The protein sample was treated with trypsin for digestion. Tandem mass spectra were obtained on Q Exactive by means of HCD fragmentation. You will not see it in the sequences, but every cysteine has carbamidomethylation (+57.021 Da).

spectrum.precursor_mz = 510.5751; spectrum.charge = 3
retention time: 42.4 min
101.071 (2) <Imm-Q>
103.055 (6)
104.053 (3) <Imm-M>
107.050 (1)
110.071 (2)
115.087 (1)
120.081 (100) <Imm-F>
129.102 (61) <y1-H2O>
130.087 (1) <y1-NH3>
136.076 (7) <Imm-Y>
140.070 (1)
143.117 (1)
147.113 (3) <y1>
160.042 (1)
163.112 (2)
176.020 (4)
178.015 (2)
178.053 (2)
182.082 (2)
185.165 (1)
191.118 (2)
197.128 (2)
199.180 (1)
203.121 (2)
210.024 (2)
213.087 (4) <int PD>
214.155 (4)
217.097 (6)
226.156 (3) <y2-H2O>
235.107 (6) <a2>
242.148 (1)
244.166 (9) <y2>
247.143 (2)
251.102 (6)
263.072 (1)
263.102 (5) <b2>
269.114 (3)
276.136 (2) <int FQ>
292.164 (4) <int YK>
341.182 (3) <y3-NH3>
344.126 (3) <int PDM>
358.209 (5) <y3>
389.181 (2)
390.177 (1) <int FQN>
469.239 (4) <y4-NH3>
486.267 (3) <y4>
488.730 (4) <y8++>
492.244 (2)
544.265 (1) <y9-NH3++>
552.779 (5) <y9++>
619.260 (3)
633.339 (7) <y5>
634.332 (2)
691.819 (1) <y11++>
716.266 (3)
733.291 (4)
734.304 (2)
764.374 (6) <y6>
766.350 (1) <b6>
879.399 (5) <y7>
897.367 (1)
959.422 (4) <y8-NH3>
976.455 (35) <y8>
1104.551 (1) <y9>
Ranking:
  FDYKPDMFQNPK (confident)
Theoretical neutral mass: 1528.7021 Da
Share of listed intensity explained: 79%
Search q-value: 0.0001
Residues whose order the peaks leave open: none